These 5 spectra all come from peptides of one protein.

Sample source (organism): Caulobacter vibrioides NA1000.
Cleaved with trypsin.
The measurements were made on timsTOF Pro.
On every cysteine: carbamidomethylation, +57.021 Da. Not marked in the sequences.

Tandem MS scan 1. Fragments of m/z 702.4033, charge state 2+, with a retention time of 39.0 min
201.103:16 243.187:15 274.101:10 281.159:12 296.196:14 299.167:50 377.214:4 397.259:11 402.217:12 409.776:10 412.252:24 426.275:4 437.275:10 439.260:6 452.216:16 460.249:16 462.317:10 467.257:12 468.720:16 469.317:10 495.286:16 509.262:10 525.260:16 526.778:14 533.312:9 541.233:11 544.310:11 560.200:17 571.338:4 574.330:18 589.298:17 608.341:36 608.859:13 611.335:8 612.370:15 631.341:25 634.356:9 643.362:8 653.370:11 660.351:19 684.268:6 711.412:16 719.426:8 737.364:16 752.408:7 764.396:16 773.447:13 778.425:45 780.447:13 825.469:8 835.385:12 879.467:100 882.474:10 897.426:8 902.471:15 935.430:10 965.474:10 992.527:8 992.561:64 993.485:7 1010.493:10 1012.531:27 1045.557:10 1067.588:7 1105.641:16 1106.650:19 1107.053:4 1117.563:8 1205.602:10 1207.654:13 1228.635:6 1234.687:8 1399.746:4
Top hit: VAQIITFGSLQAR
How sure: 0.99
Fragment annotation: 879.467 -> y8; 992.561 -> y9; 299.167 -> b3; 778.425 -> y7; 608.341 -> y11-18^2+; 631.341 -> y6; 412.252 -> b4; 1106.650 -> y10 M+1; 574.330 -> y5; 1105.641 -> y10; 773.447 -> b7; 281.159 -> b3-18; 544.310 -> y10-18^2+

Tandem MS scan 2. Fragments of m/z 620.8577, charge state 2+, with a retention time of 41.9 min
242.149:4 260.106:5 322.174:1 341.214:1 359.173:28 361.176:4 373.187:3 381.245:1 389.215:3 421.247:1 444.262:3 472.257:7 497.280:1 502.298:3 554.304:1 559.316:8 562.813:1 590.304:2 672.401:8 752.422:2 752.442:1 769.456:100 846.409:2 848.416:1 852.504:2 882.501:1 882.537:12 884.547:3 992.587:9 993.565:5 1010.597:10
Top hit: VMQLPLGLVDR
How sure: 0.99
Fragment annotation: 769.456 -> y7; 359.173 -> b3; 882.537 -> y8; 1010.597 -> y9; 992.587 -> y9-18; 672.401 -> y6; 559.316 -> y5; 472.257 -> b4; 260.106 -> internal-MQ; 993.565 -> y9-17; 242.149 -> internal-QL; 502.298 -> y4; 444.262 -> a4; 373.187 -> internal-MQL; 389.215 -> y3; 752.422 -> y7-17; 852.504 -> b8; 562.813 -> y10-17^2+

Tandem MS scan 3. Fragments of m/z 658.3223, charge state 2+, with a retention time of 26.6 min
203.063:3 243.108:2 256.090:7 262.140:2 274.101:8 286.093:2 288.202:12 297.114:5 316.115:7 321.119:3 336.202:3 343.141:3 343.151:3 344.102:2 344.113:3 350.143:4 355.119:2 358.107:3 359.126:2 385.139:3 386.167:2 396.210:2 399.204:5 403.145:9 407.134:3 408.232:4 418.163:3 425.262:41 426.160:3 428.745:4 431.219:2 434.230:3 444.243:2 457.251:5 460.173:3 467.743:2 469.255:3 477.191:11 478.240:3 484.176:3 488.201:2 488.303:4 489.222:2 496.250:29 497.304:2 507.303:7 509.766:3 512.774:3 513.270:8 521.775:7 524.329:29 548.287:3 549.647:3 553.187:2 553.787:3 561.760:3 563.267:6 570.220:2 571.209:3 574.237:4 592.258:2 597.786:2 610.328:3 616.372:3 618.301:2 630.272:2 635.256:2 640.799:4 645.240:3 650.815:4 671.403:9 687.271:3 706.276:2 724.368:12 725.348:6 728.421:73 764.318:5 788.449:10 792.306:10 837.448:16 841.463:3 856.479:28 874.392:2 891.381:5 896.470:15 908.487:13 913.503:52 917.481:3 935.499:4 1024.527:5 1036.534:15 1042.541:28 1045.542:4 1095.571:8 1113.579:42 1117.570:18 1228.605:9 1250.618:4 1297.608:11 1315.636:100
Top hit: SDAEGQGFVHLR
How sure: 0.99
Fragment annotation: 1315.636 -> precursor; 728.421 -> y6; 913.503 -> y8; 1113.579 -> y10; 425.262 -> y3; 524.329 -> y4; 856.479 -> y7; 1042.541 -> y9; 896.470 -> y8-17; 288.202 -> y2; 792.306 -> b8; 1228.605 -> y11; 671.403 -> y5; 403.145 -> b4; 274.101 -> b3; 513.270 -> y9-17^2+; 1095.571 -> y10-18; 316.115 -> internal-DAE; 521.775 -> y9^2+; 507.303 -> y4-17; 256.090 -> b3-18; 1024.527 -> y9-18; 457.251 -> y8^2+; 891.381 -> b9; 764.318 -> a8; 428.745 -> y7^2+; 408.232 -> y3-17; 460.173 -> b5; 548.287 -> y10-18^2+; 645.240 -> b7; 385.139 -> b4-18; 203.063 -> b2; 512.774 -> y9-18^2+; 570.220 -> b6-18; 243.108 -> internal-GQG; 386.167 -> internal-AEGQ
Probable second peptide in the scan: M[+15.9949]MQALDIPHDK (2+, m/z 657.82): 262.140 -> y2; 496.250 -> y4; 837.448 -> y7; 908.487 -> y8; 1036.534 -> y9

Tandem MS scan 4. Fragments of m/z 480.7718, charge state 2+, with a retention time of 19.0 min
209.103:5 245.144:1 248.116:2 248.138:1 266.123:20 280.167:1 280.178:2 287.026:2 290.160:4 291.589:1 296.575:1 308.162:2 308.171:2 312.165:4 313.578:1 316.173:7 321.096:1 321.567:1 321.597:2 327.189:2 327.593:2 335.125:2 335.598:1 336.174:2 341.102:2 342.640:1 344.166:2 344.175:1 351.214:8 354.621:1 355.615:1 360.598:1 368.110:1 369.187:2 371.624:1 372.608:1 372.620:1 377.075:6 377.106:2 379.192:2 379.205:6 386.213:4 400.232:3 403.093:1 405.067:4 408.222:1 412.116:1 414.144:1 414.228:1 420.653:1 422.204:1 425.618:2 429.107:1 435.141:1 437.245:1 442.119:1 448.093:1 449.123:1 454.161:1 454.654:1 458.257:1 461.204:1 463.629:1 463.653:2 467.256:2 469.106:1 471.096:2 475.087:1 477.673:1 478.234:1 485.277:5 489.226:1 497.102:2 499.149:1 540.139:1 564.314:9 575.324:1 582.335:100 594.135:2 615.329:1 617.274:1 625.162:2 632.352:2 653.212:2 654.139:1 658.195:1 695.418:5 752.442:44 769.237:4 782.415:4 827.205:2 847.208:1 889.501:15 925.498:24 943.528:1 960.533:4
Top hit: AHGIPVGPGR
How sure: 0.99
Fragment annotation: 582.335 -> y6; 752.442 -> y8; 266.123 -> b3; 889.501 -> y9; 351.214 -> a4; 379.205 -> b4; 695.418 -> y7; 485.277 -> y5; 209.103 -> b2; 386.213 -> y4; 960.533 -> precursor; 312.165 -> y3-17; 248.116 -> b3-18; 308.171 -> internal-HGI; 369.187 -> y4-17; 632.352 -> b7; 458.257 -> b5-18; 575.324 -> b6; 408.222 -> internal-PVGPG

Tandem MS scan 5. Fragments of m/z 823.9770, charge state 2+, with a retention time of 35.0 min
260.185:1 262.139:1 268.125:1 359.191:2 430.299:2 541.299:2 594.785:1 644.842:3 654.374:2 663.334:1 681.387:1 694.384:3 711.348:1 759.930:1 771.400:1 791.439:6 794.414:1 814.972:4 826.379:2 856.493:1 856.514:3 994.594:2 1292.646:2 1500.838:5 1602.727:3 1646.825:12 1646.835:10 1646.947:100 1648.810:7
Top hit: KPVDTLHPSLEAVLK
How sure: 0.99
Fragment annotation: 1646.947 -> precursor; 791.439 -> b7; 1500.838 -> b14; 814.972 -> precursor-18^2+; 644.842 -> b12^2+; 856.514 -> y8; 694.384 -> b13^2+; 430.299 -> y4; 654.374 -> b6; 541.299 -> b5; 759.930 -> y14^2+

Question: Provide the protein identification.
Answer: DNA polymerase III subunit alpha (dnaE1, B8GWS6).

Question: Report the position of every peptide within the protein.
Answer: SDAEGQGFVHLR (2-13), AHGIPVGPGR (356-365), VAQIITFGSLQAR (430-442), VMQLPLGLVDR (451-461), KPVDTLHPSLEAVLK (657-671).

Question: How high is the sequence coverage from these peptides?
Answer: Coverage 5% (61/1143 residues).